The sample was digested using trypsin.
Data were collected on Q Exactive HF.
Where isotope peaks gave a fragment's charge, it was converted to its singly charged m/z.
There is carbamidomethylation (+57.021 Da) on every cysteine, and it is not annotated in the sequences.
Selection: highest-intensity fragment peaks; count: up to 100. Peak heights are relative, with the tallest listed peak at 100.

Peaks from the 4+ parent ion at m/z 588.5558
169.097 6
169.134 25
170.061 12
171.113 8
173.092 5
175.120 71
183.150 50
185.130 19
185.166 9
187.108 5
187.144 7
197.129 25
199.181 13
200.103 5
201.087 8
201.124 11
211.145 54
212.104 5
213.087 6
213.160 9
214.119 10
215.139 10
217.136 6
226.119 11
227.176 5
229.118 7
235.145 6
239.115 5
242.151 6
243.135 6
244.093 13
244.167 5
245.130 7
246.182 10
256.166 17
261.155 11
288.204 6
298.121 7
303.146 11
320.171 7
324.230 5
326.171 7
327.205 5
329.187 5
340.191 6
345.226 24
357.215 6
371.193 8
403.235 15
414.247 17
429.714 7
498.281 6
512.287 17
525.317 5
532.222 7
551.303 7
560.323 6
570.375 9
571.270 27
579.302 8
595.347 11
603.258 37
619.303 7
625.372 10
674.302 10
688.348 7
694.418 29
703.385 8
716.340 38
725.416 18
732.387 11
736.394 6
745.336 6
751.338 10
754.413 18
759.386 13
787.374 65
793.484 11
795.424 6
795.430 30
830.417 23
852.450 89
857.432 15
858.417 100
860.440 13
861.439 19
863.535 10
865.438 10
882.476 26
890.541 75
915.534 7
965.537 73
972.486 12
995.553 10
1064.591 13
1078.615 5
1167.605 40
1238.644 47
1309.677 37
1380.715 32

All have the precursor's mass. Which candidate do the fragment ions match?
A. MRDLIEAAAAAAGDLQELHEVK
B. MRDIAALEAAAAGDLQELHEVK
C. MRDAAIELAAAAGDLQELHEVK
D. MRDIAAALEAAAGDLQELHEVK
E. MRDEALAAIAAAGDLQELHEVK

E, i.e. MRDEALAAIAAAGDLQELHEVK. Series b and y, matched ions: 11 for A, 11 for B, 12 for C, 11 for D and 17 for E.

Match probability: 0.99
Ion assignments: 246.182 [y2] | 512.287 [y4] | 625.372 [y5] | 754.413 [y6] | 882.476 [y7] | 995.553 [y8] | 498.281 [y8^2] | 1167.605 [y10] | 1238.644 [y11] | 1309.677 [y12] | 1380.715 [y13] | 532.222 [b4] | 603.258 [b5] | 716.340 [b6] | 787.374 [b7] | 858.417 [b8] | 429.714 [b8^2] | 357.215 [y3-H2O] | 736.394 [y6-H2O] | 865.438 [y7-NH3] | 688.348 [a6] | 759.386 [a7] | 830.417 [a8] | 200.103 [int. AAG] | 214.119 [int. AAA] | 244.093 [int. AGD] | 256.166 [int. ALA] | 327.205 [int. ALAA] | 371.193 [int. LQE]